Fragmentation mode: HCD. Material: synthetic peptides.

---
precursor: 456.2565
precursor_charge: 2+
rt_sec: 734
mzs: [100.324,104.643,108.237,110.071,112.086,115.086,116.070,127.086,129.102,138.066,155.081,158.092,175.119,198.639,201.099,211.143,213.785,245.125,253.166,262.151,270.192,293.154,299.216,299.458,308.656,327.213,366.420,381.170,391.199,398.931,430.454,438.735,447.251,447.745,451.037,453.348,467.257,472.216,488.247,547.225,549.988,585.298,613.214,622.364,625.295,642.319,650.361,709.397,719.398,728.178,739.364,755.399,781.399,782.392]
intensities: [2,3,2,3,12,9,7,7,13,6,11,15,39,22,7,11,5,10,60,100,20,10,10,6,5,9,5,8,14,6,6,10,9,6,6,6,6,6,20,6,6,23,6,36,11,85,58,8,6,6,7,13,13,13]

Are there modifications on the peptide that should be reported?
None to report.

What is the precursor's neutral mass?
910.498 Da, obtained as 2 × (m/z − 1.00728).

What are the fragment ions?
175.12,y1 +R
262.15,y2 +S
488.25,y4 +PE
585.30,y5 +P
293.15,y5++
642.32,y6 +G
270.19,b2 +LR
327.21,b3 +G
650.36,b6 +PPE
158.09,y1-NH3
245.13,y2-NH3
625.30,y6-NH3
781.40,y7-NH3
253.17,b2-NH3
299.22,a3
622.36,a6
447.25,p-H2O++
447.75,p-NH3++
127.09,GP-CO internal
155.08,GP internal
112.09,immonium R-NH3

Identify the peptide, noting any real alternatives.
LRGPPESR (confidence 0.99)